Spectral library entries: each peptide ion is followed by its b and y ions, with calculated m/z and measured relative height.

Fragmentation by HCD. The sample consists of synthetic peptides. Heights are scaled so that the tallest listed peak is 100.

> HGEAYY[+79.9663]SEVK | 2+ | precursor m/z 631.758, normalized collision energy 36
• mz[147.1128]=95.0 y1
• mz[195.0876]=100.0 b2
• mz[246.1812]=63.0 y2
• mz[324.1302]=45.0 b3
• mz[375.2238]=4.0 y3
• mz[395.1674]=34.0 b4
• mz[401.1338]=3.0 b6++
• mz[444.6498]=3.0 b7++
• mz[462.2558]=33.0 y4
• mz[558.2307]=52.0 b5
• mz[705.2855]=21.0 y5
• mz[801.2604]=48.0 b6
• mz[868.3488]=19.0 y6
• mz[888.2924]=31.0 b7
• mz[939.3859]=30.0 y7
• mz[1017.3350]=69.0 b8
• mz[1068.4286]=12.0 y8
• mz[1116.4034]=14.0 b9
• mz[1125.4500]=58.0 y9

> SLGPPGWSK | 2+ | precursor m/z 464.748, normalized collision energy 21
• mz[147.1128]=2.0 y1
• mz[201.1234]=31.0 b2
• mz[234.1448]=1.0 y2
• mz[258.1448]=9.0 b3
• mz[336.1792]=11.0 y6++
• mz[364.6899]=19.0 y7++
• mz[421.2320]=3.0 y8++
• mz[574.2984]=13.0 y5
• mz[671.3511]=16.0 y6
• mz[728.3726]=100.0 y7

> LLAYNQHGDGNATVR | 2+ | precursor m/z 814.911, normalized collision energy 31
• mz[175.1190]=40.6 y1
• mz[227.1754]=40.6 b2
• mz[274.1874]=3.1 y2
• mz[298.2125]=37.5 b3
• mz[375.2350]=6.2 y3
• mz[446.2722]=6.2 y4
• mz[463.7256]=15.6 y9++
• mz[527.7549]=3.1 y10++
• mz[575.3188]=3.1 b5
• mz[584.7763]=25.0 y11++
• mz[617.3365]=50.0 y6
• mz[666.3080]=46.9 y12++
• mz[701.8265]=65.6 y13++
• mz[703.3774]=6.2 b6
• mz[732.3635]=12.5 y7
• mz[758.3686]=28.1 y14++
• mz[789.3849]=90.6 y8
• mz[840.4363]=15.6 b7
• mz[926.4438]=100.0 y9
• mz[1012.4847]=6.2 b9
• mz[1054.5024]=21.9 y10
• mz[1168.5454]=40.6 y11
• mz[1254.5862]=9.4 b12
• mz[1331.6086]=12.5 y12
• mz[1402.6459]=18.8 y13

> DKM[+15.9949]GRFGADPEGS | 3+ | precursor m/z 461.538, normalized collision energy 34
• mz[106.0499]=55.0 y1
• mz[163.0713]=44.0 y2
• mz[244.1292]=10.0 b2
• mz[389.1667]=2.0 y4
• mz[391.1646]=4.0 b3
• mz[404.6922]=1.0 b7++
• mz[440.2107]=23.0 b8++
• mz[497.7242]=100.0 b9++
• mz[546.2505]=12.0 b10++
• mz[604.2872]=17.0 b5
• mz[610.7719]=6.0 b11++
• mz[879.4141]=5.0 b8
• mz[994.4411]=20.0 b9

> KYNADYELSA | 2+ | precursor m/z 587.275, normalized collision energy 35
• mz[177.0870]=100.0 y2
• mz[290.1711]=4.0 y3
• mz[292.1656]=3.0 b2
• mz[406.2085]=6.0 b3
• mz[442.6929]=1.0 b7++
• mz[477.2456]=6.0 b4
• mz[542.7509]=2.0 b9++
• mz[592.2725]=26.0 b5
• mz[755.3359]=21.0 b6
• mz[884.3785]=53.0 b7
• mz[997.4625]=17.0 b8

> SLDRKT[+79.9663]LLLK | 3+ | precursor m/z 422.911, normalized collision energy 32
• mz[147.1128]=92.0 y1
• mz[187.1441]=4.0 y3++
• mz[201.1234]=30.0 b2
• mz[243.6861]=4.0 y4++
• mz[260.1969]=68.0 y2
• mz[300.6768]=4.0 b5++
• mz[316.1503]=7.0 b3
• mz[373.2809]=38.0 y3
• mz[391.1838]=3.0 b6++
• mz[472.2514]=9.0 b4
• mz[486.3650]=49.0 y4
• mz[504.2679]=3.0 b8++
• mz[533.8046]=29.0 y8++
• mz[590.3467]=7.0 y9++
• mz[600.3464]=100.0 b5

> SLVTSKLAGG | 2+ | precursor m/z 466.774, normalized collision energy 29
• mz[133.0608]=7.0 y2
• mz[201.1234]=100.0 b2
• mz[204.0979]=2.0 y3
• mz[300.1918]=11.0 b3
• mz[317.1819]=13.0 y4
• mz[366.7162]=5.0 y8++
• mz[401.2395]=3.0 b4
• mz[445.2769]=12.0 y5
• mz[532.3090]=36.0 y6
• mz[633.3566]=85.0 y7
• mz[729.4505]=2.0 b7
• mz[732.4250]=66.0 y8
• mz[800.4876]=3.0 b8

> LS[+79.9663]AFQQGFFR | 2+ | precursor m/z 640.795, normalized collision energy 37
• mz[175.1190]=34.0 y1
• mz[281.0897]=6.0 b2
• mz[322.1874]=23.0 y2
• mz[352.1268]=1.0 b3
• mz[469.2558]=11.0 y3
• mz[526.2772]=95.0 y4
• mz[654.3358]=100.0 y5
• mz[782.3944]=96.0 y6
• mz[929.4628]=66.0 y7
• mz[1000.4999]=28.0 y8
• mz[1167.4983]=1.0 y9

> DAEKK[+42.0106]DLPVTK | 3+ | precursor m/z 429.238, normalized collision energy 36
• mz[147.1128]=34.0 y1
• mz[187.0713]=23.0 b2
• mz[222.6445]=25.0 y4++
• mz[248.1605]=100.0 y2
• mz[307.6609]=1.0 b5++
• mz[316.1139]=4.0 b3
• mz[347.2289]=22.0 y3
• mz[444.2089]=4.0 b4
• mz[444.2816]=75.0 y4
• mz[485.8002]=4.0 y8++
• mz[557.3657]=8.0 y5
• mz[614.3144]=15.0 b5
• mz[672.3926]=7.0 y6
• mz[729.3414]=31.0 b6
• mz[842.4982]=6.0 y7

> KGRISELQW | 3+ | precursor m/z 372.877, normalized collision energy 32
• mz[205.0972]=61.0 y1
• mz[271.6741]=4.0 b5++
• mz[336.1954]=40.0 b6++
• mz[342.2248]=8.0 b3
• mz[392.7374]=49.0 b7++
• mz[455.3089]=4.0 b4
• mz[456.7667]=6.0 b8++
• mz[542.3409]=5.0 b5
• mz[671.3835]=100.0 b6
• mz[784.4676]=34.0 b7

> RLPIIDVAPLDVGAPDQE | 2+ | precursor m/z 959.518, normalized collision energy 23
• mz[270.1924]=6.0 b2
• mz[276.1190]=5.0 y2
• mz[480.3293]=4.0 b4
• mz[488.1987]=100.0 y4
• mz[559.2358]=8.0 y5
• mz[593.4133]=7.0 b5
• mz[616.2573]=20.0 y6
• mz[680.4034]=4.0 b13++
• mz[708.4403]=4.0 b6
• mz[715.3257]=7.0 y7
• mz[715.9219]=3.0 b14++
• mz[807.5087]=13.0 b7
• mz[830.3527]=4.0 y8
• mz[878.5458]=36.0 b8
• mz[885.9911]=6.0 b17++
• mz[1040.4895]=26.0 y10
• mz[1088.6826]=5.0 b10
• mz[1111.5266]=9.0 y11
• mz[1203.7096]=7.0 b11
• mz[1302.7780]=16.0 b12
• mz[1325.6219]=2.0 y13
• mz[1359.7994]=4.0 b13
• mz[1430.8365]=44.0 b14
• mz[1642.9163]=1.0 b16
• mz[1648.8429]=1.0 y16

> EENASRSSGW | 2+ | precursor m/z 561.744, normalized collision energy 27
• mz[205.0972]=54.0 y1
• mz[259.0925]=25.0 b2
• mz[262.1186]=51.0 y2
• mz[349.1506]=7.0 y3
• mz[373.1354]=8.0 b3
• mz[375.6801]=2.0 y7++
• mz[432.7016]=12.0 y8++
• mz[436.1827]=6.0 y4
• mz[444.1725]=4.0 b4
• mz[497.2229]=2.0 y9++
• mz[592.2838]=24.0 y5
• mz[679.3158]=100.0 y6
• mz[687.3057]=5.0 b6
• mz[750.3529]=43.0 y7
• mz[774.3376]=3.0 b7
• mz[861.3697]=11.0 b8
• mz[864.3959]=76.0 y8
• mz[918.3912]=19.0 b9
• mz[993.4385]=3.0 y9

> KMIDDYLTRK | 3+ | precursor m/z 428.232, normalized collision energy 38
• mz[147.1128]=11.0 y1
• mz[202.6344]=2.0 y3++
• mz[259.1765]=3.0 y4++
• mz[260.1427]=7.0 b2
• mz[303.2139]=9.0 y2
• mz[340.7081]=3.0 y5++
• mz[373.2268]=13.0 b3
• mz[398.2216]=1.0 y6++
• mz[404.2616]=100.0 y3
• mz[455.7351]=2.0 y7++
• mz[488.2537]=13.0 b4
• mz[517.3456]=71.0 y4
• mz[603.2807]=17.0 b5
• mz[680.4090]=24.0 y5
• mz[766.3440]=2.0 b6
• mz[795.4359]=13.0 y6
• mz[910.4629]=25.0 y7
• mz[1023.5469]=4.0 y8

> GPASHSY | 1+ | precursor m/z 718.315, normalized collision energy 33
• mz[155.0815]=14.0 b2
• mz[226.1186]=10.0 b3
• mz[269.1132]=9.0 y2
• mz[313.1506]=10.0 b4
• mz[406.1721]=90.0 y3
• mz[450.2096]=100.0 b5
• mz[493.2041]=33.0 y4
• mz[537.2416]=58.0 b6
• mz[564.2413]=8.0 y5
• mz[661.2940]=11.0 y6